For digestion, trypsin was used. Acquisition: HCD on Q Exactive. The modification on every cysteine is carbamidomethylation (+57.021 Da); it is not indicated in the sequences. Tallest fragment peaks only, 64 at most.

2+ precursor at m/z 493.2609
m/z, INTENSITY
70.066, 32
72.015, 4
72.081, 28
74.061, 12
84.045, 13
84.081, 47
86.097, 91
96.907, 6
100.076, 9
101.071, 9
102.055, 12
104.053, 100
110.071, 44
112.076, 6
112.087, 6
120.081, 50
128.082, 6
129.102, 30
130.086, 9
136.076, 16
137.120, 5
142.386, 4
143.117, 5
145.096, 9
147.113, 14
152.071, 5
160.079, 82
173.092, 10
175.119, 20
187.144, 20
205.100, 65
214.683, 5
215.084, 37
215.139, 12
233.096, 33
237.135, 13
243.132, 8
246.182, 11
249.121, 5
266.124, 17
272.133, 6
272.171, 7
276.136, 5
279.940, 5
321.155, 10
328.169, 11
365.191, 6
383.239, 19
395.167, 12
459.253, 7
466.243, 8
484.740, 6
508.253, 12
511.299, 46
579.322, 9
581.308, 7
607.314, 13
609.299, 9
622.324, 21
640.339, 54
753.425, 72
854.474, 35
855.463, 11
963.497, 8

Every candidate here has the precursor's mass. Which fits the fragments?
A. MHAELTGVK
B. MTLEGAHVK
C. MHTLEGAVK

Select B (MTLEGAHVK).

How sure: firm
Labelled peaks: y(1) (147.113), y(2) (246.182), y(3) (383.239), y(5) (511.299), y(6) (640.339), y(7) (753.425), y(8) (854.474), b(2) (233.096), y(1)-H2O (129.102), y(1)-NH3 (130.086), y(6)-H2O (622.324), b(2)-H2O (215.084), b(3)-H2O (328.169), a(2) (205.100), int. TL-CO (187.144), int. TL (215.139), int. HV (237.135), int. LE (243.132), int. GAH (266.124), int. GAHV (365.191), int. EGAH (395.167), imm V (72.081), imm T (74.061), imm E-H2O (84.045), imm K-NH3 (84.081), imm L/I (86.097), imm E (102.055), imm M (104.053), imm H (110.071)